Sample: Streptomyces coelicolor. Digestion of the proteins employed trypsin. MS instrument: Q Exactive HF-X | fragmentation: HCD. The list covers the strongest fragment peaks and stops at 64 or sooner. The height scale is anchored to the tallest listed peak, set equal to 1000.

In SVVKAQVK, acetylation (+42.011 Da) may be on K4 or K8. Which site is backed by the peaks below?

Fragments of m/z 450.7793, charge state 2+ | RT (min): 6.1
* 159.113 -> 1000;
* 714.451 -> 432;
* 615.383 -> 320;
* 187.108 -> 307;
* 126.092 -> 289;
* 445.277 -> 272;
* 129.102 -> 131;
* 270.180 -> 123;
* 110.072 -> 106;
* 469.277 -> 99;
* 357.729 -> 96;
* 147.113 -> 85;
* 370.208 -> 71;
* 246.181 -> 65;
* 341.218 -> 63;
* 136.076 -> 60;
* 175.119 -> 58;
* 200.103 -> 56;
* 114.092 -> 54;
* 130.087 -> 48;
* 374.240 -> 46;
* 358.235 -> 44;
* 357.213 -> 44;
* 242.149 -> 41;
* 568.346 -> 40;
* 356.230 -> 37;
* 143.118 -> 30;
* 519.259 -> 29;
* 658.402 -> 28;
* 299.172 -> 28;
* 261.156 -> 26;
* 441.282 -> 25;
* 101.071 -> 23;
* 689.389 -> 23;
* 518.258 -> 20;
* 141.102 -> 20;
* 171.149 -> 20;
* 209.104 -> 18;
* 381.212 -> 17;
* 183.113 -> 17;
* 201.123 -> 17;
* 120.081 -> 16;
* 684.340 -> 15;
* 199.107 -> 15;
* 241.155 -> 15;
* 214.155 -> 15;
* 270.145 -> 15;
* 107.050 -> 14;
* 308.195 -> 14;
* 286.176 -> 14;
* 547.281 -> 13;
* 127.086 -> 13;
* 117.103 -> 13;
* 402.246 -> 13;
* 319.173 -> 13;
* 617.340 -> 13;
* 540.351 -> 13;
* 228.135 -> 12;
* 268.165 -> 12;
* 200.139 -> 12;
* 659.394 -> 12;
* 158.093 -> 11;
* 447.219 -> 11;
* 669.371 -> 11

The site is K4, and the peptide is written SVVK(ac)AQVK. A modification at K4 accounts for y1 at 147.113, y2 at 246.181 and y4 at 445.277, whereas one at K8 does not.

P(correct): 99%
Assigned peaks:
101.07  imm. Q
126.09  imm. K(ac)-NH3
129.10  y1-H2O
130.09  y1-NH3
143.12  imm. K(ac)
147.11  y1
159.11  a2
187.11  b2
200.10  int AQ
200.14  int QV-CO
214.16  int K(ac)A-CO
228.14  int QV
242.15  int K(ac)A
246.18  y2
268.17  b3-H2O
270.18  int VK(ac)
286.18  b3
299.17  int AQV
308.20  y5++
341.22  int VK(ac)A
356.23  y3-H2O
357.21  y3-NH3
357.73  y6++
370.21  int K(ac)AQ
374.24  y3
445.28  y4
469.28  int VK(ac)AQ
615.38  y5
714.45  y6